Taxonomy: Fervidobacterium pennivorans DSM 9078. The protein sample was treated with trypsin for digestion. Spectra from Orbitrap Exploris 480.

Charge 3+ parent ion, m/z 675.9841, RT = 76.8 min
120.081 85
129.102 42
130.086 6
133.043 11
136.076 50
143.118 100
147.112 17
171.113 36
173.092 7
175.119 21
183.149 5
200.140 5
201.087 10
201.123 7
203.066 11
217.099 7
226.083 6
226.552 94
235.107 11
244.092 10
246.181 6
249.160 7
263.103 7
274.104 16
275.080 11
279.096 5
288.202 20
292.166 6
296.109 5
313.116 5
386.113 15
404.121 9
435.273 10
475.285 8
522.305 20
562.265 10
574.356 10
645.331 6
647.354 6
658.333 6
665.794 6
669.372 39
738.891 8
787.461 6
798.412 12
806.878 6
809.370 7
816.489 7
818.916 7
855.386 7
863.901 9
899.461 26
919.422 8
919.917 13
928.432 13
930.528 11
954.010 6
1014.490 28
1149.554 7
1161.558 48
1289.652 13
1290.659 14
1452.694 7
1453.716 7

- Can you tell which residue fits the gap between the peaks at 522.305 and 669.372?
  The spacing of 147.067 matches phenylalanine (F), whose residue mass is 147.068.

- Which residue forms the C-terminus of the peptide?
  R, that is, arginine.

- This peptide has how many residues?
  16 amino acid residues.

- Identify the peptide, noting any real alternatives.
  AVENC[+57.0215]YKFDTEFSFIR, probability 99%

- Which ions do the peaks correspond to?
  [(143.118, "a2"), (120.081, "immonium F"), (136.076, "immonium Y"), (1161.558, "y9"), (669.372, "y5"), (171.113, "b2"), (1014.490, "y8"), (899.461, "y7"), (175.119, "y1"), (522.305, "y4"), (288.202, "y2"), (386.113, "int ENC[+57.0215]-H2O"), (1290.659, "y10 isotope"), (919.917, "y14-NH3++"), (928.432, "y14++"), (1289.652, "y10"), (798.412, "y6"), (133.043, "immonium C(cam)"), (275.080, "int NC[+57.0215]"), (235.107, "int FS"), (435.273, "y3"), (244.092, "int EN"), (863.901, "y13++"), (404.121, "int ENC[+57.0215]"), (919.422, "y14-H2O++"), (263.103, "int FD"), (217.099, "int FS-H2O"), (855.386, "y13-NH3++"), (806.878, "y12++"), (226.083, "int EN-H2O"), (645.331, "y10++"), (292.166, "int YK")]

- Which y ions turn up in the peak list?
  y1, y2, y3, y4, y5, y6, y7, y8, y9, y10, y12, y13 and y14.